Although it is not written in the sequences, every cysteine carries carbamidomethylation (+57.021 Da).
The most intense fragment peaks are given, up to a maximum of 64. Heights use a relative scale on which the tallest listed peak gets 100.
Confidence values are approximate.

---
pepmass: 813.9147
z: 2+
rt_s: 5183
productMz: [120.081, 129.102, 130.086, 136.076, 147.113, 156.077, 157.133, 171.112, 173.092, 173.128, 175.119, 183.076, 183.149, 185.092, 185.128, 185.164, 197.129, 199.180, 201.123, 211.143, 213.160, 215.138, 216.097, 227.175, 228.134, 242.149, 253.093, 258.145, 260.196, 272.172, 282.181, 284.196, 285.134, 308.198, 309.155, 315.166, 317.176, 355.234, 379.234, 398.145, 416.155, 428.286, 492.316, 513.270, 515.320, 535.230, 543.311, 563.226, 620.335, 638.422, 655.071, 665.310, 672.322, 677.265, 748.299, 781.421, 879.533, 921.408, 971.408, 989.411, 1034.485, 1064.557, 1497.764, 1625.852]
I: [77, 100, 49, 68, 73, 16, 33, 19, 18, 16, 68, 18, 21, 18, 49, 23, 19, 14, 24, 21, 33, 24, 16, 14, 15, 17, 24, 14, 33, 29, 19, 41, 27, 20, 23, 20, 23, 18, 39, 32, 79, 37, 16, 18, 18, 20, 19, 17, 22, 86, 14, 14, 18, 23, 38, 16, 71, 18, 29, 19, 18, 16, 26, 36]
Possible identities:
#1 YDHFNAPGSPPLAIK, probability 0.98
PTMs: none
Molecular formula: C76H111N19O21
Error: -3.3 ppm
Matched intensity: 47%
Bond coverage: 7 of 14
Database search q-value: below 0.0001
Organism: Schistosoma mansoni
Order taken from the database: Y1-H3, P7-S9, P10-A13
Ions assigned: y1-H2O+ = 129.102 | y6+ = 638.422 | b3+ = 416.155 | imm. F = 120.081 | y1+ = 147.113 | y9+ = 879.533 | imm. Y = 136.076 | y1-NH3+ = 130.086 | int(PPLA) = 379.234 | b6+ = 748.299 | y2+ = 260.196 | b3-H2O+ = 398.145 | b9-H2O+ = 971.408 | b5+ = 677.265 | a4+ = 535.230 | int(PPL) = 308.198 | b9+ = 989.411 | int(PLA) = 282.181 | b4+ = 563.226 | int(PPLAI) = 492.316

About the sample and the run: Sample from Schistosoma mansoni. Conditions of this sample: material: male head; time: adult, 45 days after mouse infection; sex: male. Enzyme: trypsin.